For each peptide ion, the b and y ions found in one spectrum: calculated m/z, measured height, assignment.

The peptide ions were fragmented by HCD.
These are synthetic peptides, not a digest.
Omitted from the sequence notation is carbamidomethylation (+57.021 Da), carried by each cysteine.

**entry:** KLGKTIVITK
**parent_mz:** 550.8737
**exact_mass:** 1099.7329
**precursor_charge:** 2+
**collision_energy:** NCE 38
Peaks
    147.11/914 = y1
    242.19/140 = b2
    248.16/999 = y2
    299.21/180 = b3
    361.24/320 = y3
    427.30/360 = b8^2
    427.30/360 = b4
    460.31/270 = y4
    528.35/62 = b5
    573.40/108 = y5
    641.43/178 = b6
    674.44/286 = y6
    740.50/408 = b7
    802.54/107 = y7
    853.59/253 = b8
    859.56/655 = y8
    954.63/82 = b9
    972.65/305 = y9
END

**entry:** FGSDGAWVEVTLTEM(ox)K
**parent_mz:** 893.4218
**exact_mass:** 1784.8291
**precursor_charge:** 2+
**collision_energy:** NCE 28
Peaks
    147.11/285 = y1
    205.10/285 = b2
    294.15/438 = y2
    407.16/556 = b4
    464.18/253 = b5
    524.24/424 = y4
    637.32/334 = y5
    738.37/605 = y6
    966.48/907 = y8
    1065.55/999 = y9
    1251.63/532 = y10
END

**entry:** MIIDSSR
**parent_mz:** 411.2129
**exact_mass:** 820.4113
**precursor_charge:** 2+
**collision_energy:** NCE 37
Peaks
    175.12/343 = y1
    262.15/61 = y2
    289.15/10 = y5^2
    349.18/999 = y3
    464.21/459 = y4
    560.27/58 = b5
    577.29/895 = y5
    690.38/187 = y6
END

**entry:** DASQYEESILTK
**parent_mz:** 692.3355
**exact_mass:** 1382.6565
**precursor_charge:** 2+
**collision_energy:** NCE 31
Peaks
    147.11/204 = y1
    187.07/500 = b2
    248.16/292 = y2
    274.10/122 = b3
    361.24/285 = y3
    402.16/66 = b4
    474.33/77 = y4
    555.79/53 = y9^2
    561.36/197 = y5
    565.23/74 = b5
    599.30/117 = y10^2
    690.40/272 = y6
    819.45/559 = y7
    982.51/999 = y8
    1110.57/117 = y9
    1197.60/117 = y10
END

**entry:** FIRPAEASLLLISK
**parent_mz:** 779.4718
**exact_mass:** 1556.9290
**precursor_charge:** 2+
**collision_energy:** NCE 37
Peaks
    147.11/259 = y1
    234.14/745 = y2
    261.16/20 = b2
    347.23/203 = y3
    393.22/33 = b7^2
    417.26/136 = b3
    436.73/165 = b8^2
    460.31/110 = y4
    493.28/155 = b9^2
    549.82/58 = b10^2
    714.39/110 = b6
    785.43/78 = b7
    872.46/418 = b8
    985.55/999 = b9
    1098.63/912 = b10
    1141.68/21 = y11
    1211.71/672 = b11
    1297.78/147 = y12
    1324.80/119 = b12
END

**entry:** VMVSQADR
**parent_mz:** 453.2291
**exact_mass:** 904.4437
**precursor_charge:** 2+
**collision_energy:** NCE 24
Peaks
    175.12/12 = y1
    231.12/543 = b2
    330.18/55 = b3
    338.17/64 = y6^2
    403.69/22 = y7^2
    417.22/8 = b4
    489.24/92 = y4
    576.27/599 = y5
    675.34/999 = y6
    806.38/154 = y7
END

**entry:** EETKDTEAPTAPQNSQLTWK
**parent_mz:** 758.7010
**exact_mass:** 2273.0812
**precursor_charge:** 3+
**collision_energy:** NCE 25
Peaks
    147.11/29 = y1
    259.09/21 = b2
    302.13/5 = b5^2
    333.19/57 = y2
    434.24/58 = y3
    452.70/13 = b8^2
    501.22/20 = b9^2
    502.76/14 = y8^2
    547.32/20 = y4
    551.29/999 = y9^2
    586.81/150 = y10^2
    603.26/7 = b5
    637.33/9 = y11^2
    675.38/13 = y5
    685.86/200 = y12^2
    699.82/7 = b13^2
    721.38/18 = y13^2
    762.41/47 = y6
    833.35/33 = b7
    876.46/88 = y7
    904.39/183 = b8
    1004.52/37 = y8
    1008.51/20 = y18^2
    1101.57/456 = y9
    1172.61/31 = y10
    1173.53/165 = b11
    1273.65/17 = y11
    1370.71/7 = y12
END

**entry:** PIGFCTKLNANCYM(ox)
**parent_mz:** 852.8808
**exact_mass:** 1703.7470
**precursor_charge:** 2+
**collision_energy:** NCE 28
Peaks
    166.05/787 = y1
    211.14/583 = b2
    268.17/455 = b3
    329.12/999 = y2
    415.23/185 = b4
    489.15/304 = y3
    575.26/219 = b5
    603.19/188 = y4
    676.31/143 = b6
    688.83/212 = b12^2
    770.36/142 = b13^2
    788.27/109 = y6
    917.49/238 = b8
    1029.45/148 = y8
    1102.57/243 = b10
    1216.61/186 = b11
    1290.53/211 = y10
    1376.64/140 = b12
    1494.62/352 = y12
END

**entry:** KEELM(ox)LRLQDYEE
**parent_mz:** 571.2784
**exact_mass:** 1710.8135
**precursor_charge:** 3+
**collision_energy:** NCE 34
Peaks
    148.06/999 = y1
    258.14/28 = b2
    277.10/30 = y2
    324.16/11 = b5^2
    387.19/22 = b3
    458.75/32 = b7^2
    500.27/23 = b4
    515.29/18 = b8^2
    579.32/57 = b9^2
    636.83/422 = b10^2
    647.31/6 = b5
    718.37/88 = b11^2
    760.39/24 = b6
    782.89/55 = b12^2
    916.49/20 = b7
    1065.52/5 = y8
    1272.66/3 = b10
END

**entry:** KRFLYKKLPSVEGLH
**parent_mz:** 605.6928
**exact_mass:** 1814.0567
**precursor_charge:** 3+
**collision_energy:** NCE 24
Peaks
    156.08/241 = y1
    269.16/9 = y2
    285.20/6 = b2
    326.18/39 = y3
    369.69/210 = y7^2
    418.76/73 = b6^2
    426.23/48 = y8^2
    455.22/24 = y4
    482.81/306 = b7^2
    490.28/67 = y9^2
    539.35/999 = b8^2
    545.36/8 = b4
    554.29/15 = y5
    587.88/34 = b9^2
    631.39/10 = b10^2
    641.33/41 = y6
    680.93/24 = b11^2
    708.42/25 = b5
    738.38/549 = y7
    745.45/36 = b12^2
    765.94/8 = y13^2
    773.96/25 = b13^2
    830.50/294 = b14^2
    836.51/98 = b6
    851.46/102 = y8
    964.61/29 = b7
    979.56/25 = y9
    1077.69/50 = b8
END

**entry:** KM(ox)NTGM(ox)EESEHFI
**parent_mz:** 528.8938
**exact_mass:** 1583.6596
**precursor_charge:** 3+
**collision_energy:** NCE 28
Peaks
    132.10/564 = y1
    246.12/51 = b4^2
    274.63/299 = b5^2
    276.14/59 = b2
    279.17/175 = y2
    316.66/79 = y5^2
    348.15/280 = b6^2
    381.18/78 = y6^2
    390.18/73 = b3
    412.67/170 = b7^2
    416.23/284 = y3
    445.70/68 = y7^2
    477.19/67 = b8^2
    491.23/106 = b4
    519.22/122 = y8^2
    545.27/116 = y4
    548.25/999 = b5
    598.25/28 = y10^2
    632.30/767 = y5
    653.76/48 = b11^2
    695.29/299 = b6
    761.35/374 = y6
    824.33/182 = b7
    890.39/409 = y7
END